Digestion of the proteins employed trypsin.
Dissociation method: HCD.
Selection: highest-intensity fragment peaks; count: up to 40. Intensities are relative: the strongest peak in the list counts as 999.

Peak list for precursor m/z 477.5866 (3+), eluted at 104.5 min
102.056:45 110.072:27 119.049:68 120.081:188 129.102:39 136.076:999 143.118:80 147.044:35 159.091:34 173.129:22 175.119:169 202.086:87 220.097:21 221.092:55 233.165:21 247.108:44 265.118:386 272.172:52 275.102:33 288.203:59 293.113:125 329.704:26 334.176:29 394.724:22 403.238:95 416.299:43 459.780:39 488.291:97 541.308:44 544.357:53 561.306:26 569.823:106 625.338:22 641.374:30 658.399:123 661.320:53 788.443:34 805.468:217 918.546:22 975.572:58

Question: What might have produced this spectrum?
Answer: YEYGIFNQKIR (secure)

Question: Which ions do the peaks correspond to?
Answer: imm(Y) (136.076); a2 (265.118); y6 (805.468); imm(F) (120.081); y1 (175.119); b2 (293.113); y5 (658.399); y9++ (569.823); y8++ (488.291); y6++ (403.238); y2 (288.203); y8 (975.572); int. YG (221.092); y4 (544.357); imm(E) (102.056); y3 (416.299); y7++ (459.780); y6-NH3 (788.443); b2-H2O (275.102); y5-NH3 (641.374); int. YGI (334.176); y9-NH3++ (561.306); y5++ (329.704); y10-H2O++ (625.338); y7 (918.546); y6-NH3++ (394.724)

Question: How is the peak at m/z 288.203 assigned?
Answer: m/z 288.203 is due to y2, that is, the last 2 residues (IR), charge 1+.